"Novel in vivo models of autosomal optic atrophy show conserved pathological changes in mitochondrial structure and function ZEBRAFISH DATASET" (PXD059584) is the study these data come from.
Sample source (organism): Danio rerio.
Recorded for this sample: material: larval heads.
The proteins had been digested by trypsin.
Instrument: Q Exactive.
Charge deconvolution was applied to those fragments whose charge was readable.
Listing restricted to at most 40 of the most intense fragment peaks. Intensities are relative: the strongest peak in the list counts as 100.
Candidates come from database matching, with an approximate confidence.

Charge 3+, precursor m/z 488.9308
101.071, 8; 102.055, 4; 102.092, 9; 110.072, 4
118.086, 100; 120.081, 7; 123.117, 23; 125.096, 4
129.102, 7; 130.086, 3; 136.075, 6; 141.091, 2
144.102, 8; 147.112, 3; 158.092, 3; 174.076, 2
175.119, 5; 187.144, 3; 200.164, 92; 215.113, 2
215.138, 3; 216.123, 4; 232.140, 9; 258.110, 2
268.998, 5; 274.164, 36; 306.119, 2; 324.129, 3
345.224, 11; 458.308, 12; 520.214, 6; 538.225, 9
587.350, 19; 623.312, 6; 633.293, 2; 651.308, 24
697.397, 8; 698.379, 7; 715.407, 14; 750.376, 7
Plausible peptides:
- EGHVDLVQELLGR (confidence 0.99)
PTMs: none
Elemental formula: C63H105N19O21
Theoretical neutral mass: 1463.7732 Da
Mass error: -1.8 ppm
Cleavages seen: 9 of 12
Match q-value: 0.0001
Source protein: Ankyrin-2b isoform X1 (ank2b, A0A8M9QGU1)
Assignments: 175.12 = y1 | 232.14 = y2 | 345.22 = y3 | 458.31 = y4 | 587.35 = y5 | 715.41 = y6 | 324.13 = b3 | 538.23 = b5 | 651.31 = b6 | 750.38 = b7 | 158.09 = y1-NH3 | 215.11 = y2-NH3 | 697.40 = y6-H2O | 698.38 = y6-NH3 | 306.12 = b3-H2O | 520.21 = b5-H2O | 633.29 = b6-H2O | 102.06 = a1 | 623.31 = a6 | 101.07 = imm. Q | 110.07 = imm. H